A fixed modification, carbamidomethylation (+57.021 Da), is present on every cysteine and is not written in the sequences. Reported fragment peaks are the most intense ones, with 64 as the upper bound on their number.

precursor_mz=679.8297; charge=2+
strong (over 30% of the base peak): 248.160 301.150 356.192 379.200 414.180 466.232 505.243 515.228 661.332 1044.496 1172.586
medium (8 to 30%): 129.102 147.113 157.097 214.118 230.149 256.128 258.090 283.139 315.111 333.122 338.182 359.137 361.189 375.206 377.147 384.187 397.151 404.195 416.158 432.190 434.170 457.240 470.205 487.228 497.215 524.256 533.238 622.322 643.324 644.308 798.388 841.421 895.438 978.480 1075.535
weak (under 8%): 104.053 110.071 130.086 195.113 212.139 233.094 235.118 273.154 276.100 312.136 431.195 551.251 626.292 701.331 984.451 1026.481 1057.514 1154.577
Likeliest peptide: GEPPHSELHPMK 90%
Molecular formula: C59H91N17O18S; Theoretical neutral mass: 1357.6449 Da; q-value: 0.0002; Neutral mass: 1357.645 Da
Labelled peaks: 147.11 = y1, 375.21 = y3, 841.42 = y7, 978.48 = y8, 1075.54 = y9, 1172.59 = y10, 984.45 = b9, 129.10 = y1-H2O, 130.09 = y1-NH3, 1057.51 = y9-H2O, 1154.58 = y10-H2O, 256.13 = a3, 104.05 = imm M, 110.07 = imm H

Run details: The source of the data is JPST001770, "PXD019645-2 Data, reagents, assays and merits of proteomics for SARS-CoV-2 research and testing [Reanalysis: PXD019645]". Protease: trypsin. Acquisition instrument: Orbitrap Fusion Lumos.